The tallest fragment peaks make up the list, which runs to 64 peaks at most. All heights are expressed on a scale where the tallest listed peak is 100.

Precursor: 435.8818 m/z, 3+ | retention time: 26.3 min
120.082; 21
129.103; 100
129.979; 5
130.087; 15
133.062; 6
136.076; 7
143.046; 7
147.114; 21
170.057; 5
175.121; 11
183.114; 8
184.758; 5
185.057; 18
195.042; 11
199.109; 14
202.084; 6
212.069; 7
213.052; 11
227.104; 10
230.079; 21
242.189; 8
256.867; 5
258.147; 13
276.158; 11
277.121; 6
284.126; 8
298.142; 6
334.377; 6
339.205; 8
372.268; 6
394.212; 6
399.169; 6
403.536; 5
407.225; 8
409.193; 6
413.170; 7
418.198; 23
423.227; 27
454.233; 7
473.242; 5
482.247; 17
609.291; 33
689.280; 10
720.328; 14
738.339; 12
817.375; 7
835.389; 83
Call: DNLKPEGEFEK
Probability correct: 0.99
Mods: none
Mass error: -1.0 ppm
Matched intensity: 79%
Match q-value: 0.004
Source protein: Titin isoform X1 (LOC113495447, A0A7E5VNR1)
Neutral mass: 1304.624 Da
Ions assigned: 120.082: F immonium; 129.103: y1-18; 130.087: y1-17; 147.114: y1; 199.109: int. PE-28; 202.084: a2; 212.069: b2-18; 213.052: b2-17; 227.104: int. PE; 230.079: b2; 242.189: int. LK; 258.147: y2-18; 276.158: y2; 277.121: int. EF; 284.126: int. PEG; 409.193: y7-18^2; 413.170: int. PEGE; 418.198: y7^2; 423.227: y3; 454.233: b4-17; 473.242: y8-18^2; 482.247: y8^2; 609.291: y5; 689.280: int. PEGEFE; 720.328: y6-18; 738.339: y6; 817.375: y7-18; 835.389: y7

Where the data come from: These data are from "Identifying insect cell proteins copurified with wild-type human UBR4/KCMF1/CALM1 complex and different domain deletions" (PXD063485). Source organism: Trichoplusia ni. Conditions of this sample: strain: High Five cells; material: purified recombinant human UBR4/KCMF1/CALM1 complex with copurified insect proteins; extract: HisTrap affinity and size-exclusion purification. The digestion used trypsin. MS instrument: Orbitrap Exploris 480 | fragmentation: HCD.